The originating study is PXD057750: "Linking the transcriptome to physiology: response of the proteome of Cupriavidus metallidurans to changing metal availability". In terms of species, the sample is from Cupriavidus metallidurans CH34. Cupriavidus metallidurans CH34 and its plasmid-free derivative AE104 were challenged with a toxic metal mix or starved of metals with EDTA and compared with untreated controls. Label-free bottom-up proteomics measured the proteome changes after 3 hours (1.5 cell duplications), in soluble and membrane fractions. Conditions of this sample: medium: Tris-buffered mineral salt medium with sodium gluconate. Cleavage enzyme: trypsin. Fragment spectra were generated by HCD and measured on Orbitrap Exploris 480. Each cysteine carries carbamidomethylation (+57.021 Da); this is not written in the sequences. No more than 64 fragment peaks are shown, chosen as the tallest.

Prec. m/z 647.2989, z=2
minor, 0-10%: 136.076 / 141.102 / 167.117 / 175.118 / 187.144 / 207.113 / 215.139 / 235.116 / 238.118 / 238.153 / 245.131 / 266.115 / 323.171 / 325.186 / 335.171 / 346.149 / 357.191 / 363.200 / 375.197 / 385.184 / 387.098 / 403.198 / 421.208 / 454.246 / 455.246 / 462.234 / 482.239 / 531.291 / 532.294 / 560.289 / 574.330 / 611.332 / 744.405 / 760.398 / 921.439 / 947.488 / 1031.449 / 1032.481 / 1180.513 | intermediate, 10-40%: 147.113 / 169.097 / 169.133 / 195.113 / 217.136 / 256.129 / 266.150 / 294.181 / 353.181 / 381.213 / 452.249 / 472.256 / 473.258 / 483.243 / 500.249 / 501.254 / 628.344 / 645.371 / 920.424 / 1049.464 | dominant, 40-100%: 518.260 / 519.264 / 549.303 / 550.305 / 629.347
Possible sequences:
#1 LMECDAAQLSR [0.90]
Modifications: only the fixed ones | Calculated monoisotopic mass: 1292.5853 Da | Intensity explained: 13% | Taxon: Cupriavidus metallidurans | Stretches of unproven order: A7-S10
Peak assignments: 175.12 y1+ | 574.33 y5+ | 645.37 y6+ | 760.40 y7+ | 920.42 y8+ | 1049.46 y9+ | 1180.51 y10+ | 245.13 b2+ | 628.34 y6-NH3+ | 1031.45 y9-H2O+ | 217.14 a2+